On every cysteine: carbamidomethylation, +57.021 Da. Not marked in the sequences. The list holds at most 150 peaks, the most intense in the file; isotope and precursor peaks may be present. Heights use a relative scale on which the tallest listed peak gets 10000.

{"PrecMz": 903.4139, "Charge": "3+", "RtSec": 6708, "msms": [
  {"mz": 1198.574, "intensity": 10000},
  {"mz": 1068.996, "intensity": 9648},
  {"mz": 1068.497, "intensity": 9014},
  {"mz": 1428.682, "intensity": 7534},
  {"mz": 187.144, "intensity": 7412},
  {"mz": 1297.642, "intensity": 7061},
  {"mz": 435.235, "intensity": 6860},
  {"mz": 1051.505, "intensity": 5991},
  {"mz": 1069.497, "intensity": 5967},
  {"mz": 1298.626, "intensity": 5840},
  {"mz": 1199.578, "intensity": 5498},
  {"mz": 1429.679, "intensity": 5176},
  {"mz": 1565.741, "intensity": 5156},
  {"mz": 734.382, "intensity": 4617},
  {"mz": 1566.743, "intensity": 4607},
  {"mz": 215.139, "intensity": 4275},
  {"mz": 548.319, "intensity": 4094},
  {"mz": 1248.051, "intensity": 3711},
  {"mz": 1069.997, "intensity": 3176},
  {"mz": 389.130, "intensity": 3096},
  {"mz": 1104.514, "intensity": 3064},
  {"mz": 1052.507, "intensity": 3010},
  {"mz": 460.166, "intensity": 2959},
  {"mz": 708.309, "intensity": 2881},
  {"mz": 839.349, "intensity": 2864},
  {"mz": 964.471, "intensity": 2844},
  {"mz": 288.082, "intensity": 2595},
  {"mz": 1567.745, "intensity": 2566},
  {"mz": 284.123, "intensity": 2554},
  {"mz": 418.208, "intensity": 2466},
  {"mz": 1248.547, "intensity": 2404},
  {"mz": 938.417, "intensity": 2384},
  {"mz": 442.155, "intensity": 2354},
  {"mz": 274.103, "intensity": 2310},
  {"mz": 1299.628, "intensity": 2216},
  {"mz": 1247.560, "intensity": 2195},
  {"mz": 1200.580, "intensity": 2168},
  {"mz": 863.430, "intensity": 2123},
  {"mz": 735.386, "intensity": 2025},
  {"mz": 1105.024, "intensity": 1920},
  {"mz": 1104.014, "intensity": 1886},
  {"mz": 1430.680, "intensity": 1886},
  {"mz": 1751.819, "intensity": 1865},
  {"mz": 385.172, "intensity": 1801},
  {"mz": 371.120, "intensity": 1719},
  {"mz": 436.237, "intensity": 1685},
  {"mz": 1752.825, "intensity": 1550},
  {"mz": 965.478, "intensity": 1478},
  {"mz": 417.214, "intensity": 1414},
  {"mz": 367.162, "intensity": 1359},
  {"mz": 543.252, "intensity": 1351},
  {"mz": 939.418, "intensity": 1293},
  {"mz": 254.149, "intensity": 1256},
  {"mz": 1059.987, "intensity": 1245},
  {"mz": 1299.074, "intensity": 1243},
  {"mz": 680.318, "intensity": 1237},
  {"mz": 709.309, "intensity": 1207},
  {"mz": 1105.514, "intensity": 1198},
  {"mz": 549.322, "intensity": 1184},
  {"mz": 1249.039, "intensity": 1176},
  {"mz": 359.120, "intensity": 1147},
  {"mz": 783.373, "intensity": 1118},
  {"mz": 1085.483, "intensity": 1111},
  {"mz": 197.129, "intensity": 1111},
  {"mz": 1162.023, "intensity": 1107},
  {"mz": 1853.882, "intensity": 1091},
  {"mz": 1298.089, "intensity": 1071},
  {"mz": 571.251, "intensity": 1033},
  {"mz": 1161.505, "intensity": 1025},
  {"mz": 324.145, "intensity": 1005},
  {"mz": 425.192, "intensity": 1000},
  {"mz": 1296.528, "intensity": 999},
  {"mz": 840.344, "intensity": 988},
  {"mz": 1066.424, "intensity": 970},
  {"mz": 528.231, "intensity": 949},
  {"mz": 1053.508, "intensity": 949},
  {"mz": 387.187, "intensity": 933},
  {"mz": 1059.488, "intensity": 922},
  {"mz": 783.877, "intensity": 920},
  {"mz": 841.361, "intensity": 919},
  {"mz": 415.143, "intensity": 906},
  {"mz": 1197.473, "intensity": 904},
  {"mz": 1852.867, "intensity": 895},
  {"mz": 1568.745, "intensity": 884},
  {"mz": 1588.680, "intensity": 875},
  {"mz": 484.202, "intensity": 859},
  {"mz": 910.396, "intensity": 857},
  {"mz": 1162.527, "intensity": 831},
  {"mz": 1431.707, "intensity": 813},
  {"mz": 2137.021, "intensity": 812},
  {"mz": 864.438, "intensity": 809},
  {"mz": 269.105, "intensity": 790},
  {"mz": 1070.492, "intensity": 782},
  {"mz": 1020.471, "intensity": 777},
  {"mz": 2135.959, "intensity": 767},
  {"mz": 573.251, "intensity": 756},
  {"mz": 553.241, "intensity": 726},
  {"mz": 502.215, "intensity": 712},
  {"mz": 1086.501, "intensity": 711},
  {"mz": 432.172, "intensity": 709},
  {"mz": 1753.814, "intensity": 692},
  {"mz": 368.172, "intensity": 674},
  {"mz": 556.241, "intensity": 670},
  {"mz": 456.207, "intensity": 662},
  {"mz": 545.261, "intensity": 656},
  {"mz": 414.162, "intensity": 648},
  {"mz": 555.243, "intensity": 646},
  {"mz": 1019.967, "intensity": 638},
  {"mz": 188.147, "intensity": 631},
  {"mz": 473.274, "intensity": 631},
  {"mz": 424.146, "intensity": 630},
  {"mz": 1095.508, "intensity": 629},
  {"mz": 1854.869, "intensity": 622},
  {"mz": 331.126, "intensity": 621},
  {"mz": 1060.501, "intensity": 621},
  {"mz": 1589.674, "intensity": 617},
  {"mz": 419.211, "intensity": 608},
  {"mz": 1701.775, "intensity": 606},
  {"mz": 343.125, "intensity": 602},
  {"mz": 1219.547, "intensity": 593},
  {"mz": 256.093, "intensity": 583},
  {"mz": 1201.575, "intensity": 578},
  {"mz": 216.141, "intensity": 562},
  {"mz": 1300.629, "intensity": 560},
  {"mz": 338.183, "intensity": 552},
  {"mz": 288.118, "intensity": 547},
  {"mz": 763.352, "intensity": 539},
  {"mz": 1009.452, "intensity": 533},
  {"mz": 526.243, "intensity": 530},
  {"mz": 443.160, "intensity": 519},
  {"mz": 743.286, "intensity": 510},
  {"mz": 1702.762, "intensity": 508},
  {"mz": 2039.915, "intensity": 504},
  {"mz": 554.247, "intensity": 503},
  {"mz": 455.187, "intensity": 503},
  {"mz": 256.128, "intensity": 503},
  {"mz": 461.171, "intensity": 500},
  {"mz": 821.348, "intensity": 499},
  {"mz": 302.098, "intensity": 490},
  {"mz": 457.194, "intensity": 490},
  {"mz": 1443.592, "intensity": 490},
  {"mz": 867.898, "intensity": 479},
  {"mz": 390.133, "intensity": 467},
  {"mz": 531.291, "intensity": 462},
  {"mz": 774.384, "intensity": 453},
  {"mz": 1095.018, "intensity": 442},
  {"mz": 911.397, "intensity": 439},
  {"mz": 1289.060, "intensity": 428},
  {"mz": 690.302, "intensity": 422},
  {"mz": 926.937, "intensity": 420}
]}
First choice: ITGDDAPGETWHMVFSTEGEIPYR
Posterior probability: 99%
Could also be: none found
Modifications: none | Theoretical neutral mass: 2707.2224 Da | Mass error: -0.9 ppm | Intensity explained: 75% | Bonds covered: 18 of 23 | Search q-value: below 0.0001 | Measured neutral mass: 2707.220 Da
Identified fragments: 338.183 y2 +YR | 435.235 y3 +P | 548.319 y4 +I | 734.382 y6 +GE | 863.430 y7 +E | 964.471 y8 +T | 1051.505 y9 +S | 1198.574 y10 +F | 1297.642 y11 +V | 1428.682 y12 +M | 1565.741 y13 +H | 783.373 y13(2+) | 1751.819 y14 +W | 1852.867 y15 +T | 926.937 y15(2+) | 1019.967 y17(2+) +GE | 1068.497 y18(2+) +P | 1104.014 y19(2+) +A | 1247.560 y22(2+) +GDD | 215.139 b2 +IT | 387.187 b4 +GD | 502.215 b5 +D | 573.251 b6 +A | 418.208 y3-NH3 | 531.291 y4-NH3 | 867.898 y14-NH3(2+) | 1059.488 y18-H2O(2+) | 1095.018 y19-H2O(2+) | 1289.060 y23-H2O(2+) | 197.129 b2-H2O | 254.149 b3-H2O | 484.202 b5-H2O | 555.243 b6-H2O | 187.144 a2 | 256.093 int TGD-H2O | 269.105 int HM | 274.103 int TGD | 284.123 int DAP | 288.082 int GDD | 288.118 int GET | 302.098 int DDA | 324.145 int WH | 359.120 int GDDA | 368.172 int HMV | 385.172 int PGET | 389.130 int TGDD | 425.192 int TWH | 455.187 int WHM | 571.251 int PGETW | 708.309 int PGETWH | 188.147 a2+i | 216.141 b2+i | 390.133 int TGDD+i | 419.211 y3-NH3+i | 436.237 y3+i | 549.322 y4+i | 709.309 int PGETWH+i | 735.386 y6+i | 783.877 y13(2+)+i | 864.438 y7+i | 965.478 y8+i | 1020.471 y17(2+)+i | 1052.507 y9+i | 1053.508 y9+2i | 1059.987 y18-H2O(2+)+i | 1068.996 y18(2+)+i | 1069.497 y18(2+)+2i | 1069.997 y18(2+)+3i | 1104.514 y19(2+)+i | 1105.024 y19(2+)+2i | 1199.578 y10+i | 1200.580 y10+2i | 1201.575 y10+3i | 1248.051 y22(2+)+i | 1248.547 y22(2+)+2i | 1249.039 y22(2+)+3i | 1429.679 y12+i | 1430.680 y12+2i | 1566.743 y13+i | 1567.745 y13+2i | 1568.745 y13+3i | 1752.825 y14+i | 1753.814 y14+2i | 1853.882 y15+i

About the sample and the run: Sample organism: Glycine max. Proteins were digested with trypsin. Instrument of acquisition: Q Exactive HF.